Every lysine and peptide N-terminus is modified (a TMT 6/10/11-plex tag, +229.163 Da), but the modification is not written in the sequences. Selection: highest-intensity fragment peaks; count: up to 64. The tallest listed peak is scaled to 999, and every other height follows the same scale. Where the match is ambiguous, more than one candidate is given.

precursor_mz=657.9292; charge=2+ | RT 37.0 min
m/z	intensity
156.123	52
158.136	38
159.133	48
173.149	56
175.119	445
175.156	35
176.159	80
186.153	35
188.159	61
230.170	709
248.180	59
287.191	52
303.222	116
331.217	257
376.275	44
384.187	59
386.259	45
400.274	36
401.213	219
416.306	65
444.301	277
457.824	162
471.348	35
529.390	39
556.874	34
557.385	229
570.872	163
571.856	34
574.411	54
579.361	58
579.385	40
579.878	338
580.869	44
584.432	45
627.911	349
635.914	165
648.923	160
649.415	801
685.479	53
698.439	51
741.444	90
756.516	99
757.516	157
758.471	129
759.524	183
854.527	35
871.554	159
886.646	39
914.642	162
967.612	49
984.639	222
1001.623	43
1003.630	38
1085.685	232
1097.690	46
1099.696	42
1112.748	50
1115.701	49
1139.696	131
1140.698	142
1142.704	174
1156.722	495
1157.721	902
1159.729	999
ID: TLIKPER, 95%
Modified residues: only the fixed ones
Molecular formula: C54[13C]8H109N13[15N]2O15
Precursor mass error: +0.1 ppm
Bond coverage: 5 of 6
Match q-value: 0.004
Protein's organism: Drosophila melanogaster
Order taken from the database: P5-E6
What each peak is: [(175.12, "y(1)"), (401.21, "y(3)"), (758.47, "y(4)"), (871.55, "y(5)"), (984.64, "y(6)"), (331.22, "b(1)"), (444.30, "b(2)"), (557.39, "b(3)"), (914.64, "b(4)"), (457.82, "b(4)++"), (570.87, "b(6)++"), (384.19, "y(3)-NH3"), (741.44, "y(4)-NH3"), (854.53, "y(5)-NH3"), (967.61, "y(6)-NH3"), (303.22, "a(1)"), (416.31, "a(2)"), (529.39, "a(3)"), (886.65, "a(4)"), (648.92, "parent-H2O++"), (649.42, "parent-NH3++"), (584.43, "int. LIK"), (230.17, "tag ion")]

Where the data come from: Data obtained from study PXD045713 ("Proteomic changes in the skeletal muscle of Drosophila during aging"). Species sampled: Drosophila melanogaster. Sample details: run type: fraction series; strain: w1118; material: thorax (skeletal muscle), male; mixed conditions: age 1 week and 8 weeks; fraction: 5. enzyme=trypsin. Mass spectrometer Orbitrap Fusion, fragmentation HCD.